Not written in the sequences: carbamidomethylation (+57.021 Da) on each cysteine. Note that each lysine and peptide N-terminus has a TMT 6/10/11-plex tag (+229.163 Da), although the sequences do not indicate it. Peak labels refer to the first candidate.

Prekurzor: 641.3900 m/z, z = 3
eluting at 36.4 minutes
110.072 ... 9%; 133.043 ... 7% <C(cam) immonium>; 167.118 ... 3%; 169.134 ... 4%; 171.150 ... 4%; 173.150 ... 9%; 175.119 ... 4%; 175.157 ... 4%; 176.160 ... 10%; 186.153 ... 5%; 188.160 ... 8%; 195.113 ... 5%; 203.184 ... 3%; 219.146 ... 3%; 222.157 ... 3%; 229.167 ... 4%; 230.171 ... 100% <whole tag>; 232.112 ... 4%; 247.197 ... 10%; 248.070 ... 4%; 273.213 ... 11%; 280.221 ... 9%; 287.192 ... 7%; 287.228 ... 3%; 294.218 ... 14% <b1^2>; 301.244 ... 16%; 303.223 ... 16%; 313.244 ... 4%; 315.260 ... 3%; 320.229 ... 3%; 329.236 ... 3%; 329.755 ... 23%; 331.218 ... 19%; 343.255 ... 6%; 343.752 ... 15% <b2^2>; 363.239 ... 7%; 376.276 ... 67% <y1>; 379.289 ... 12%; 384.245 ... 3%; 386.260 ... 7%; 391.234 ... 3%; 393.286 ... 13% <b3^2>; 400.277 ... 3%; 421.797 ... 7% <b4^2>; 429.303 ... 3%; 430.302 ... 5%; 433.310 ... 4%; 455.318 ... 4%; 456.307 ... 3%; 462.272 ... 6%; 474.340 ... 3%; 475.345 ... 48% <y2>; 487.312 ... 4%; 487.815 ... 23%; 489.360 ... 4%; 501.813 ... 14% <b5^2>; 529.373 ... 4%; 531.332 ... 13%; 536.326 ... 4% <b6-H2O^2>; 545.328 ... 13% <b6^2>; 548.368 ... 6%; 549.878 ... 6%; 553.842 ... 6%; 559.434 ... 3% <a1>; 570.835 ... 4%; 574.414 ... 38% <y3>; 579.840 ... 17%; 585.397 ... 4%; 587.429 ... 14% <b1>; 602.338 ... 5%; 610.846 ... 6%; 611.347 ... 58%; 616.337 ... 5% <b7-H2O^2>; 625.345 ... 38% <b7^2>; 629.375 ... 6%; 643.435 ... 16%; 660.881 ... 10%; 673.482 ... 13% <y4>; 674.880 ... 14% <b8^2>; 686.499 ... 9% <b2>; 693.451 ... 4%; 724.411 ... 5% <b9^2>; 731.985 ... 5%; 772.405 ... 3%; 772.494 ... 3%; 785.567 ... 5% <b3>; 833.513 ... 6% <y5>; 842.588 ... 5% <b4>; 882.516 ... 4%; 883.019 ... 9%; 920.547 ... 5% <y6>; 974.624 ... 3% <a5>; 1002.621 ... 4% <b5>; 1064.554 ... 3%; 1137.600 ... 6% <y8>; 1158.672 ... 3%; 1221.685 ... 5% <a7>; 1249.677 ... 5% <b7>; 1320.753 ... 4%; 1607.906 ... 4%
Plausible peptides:
1) KVVGCSCVVVK	very high, 99%
Chemical formula: C76[13C]12H155N18[15N]3O21S2
Intensity explained: 48%
Species: Mus musculus
Measured neutral mass: 1921.148 Da

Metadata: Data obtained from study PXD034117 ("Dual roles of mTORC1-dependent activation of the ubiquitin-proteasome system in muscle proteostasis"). This one is from Mus musculus. The sample: material: skeletal muscle. enzyme=trypsin. Measurements were performed with Q Exactive HF as the instrument.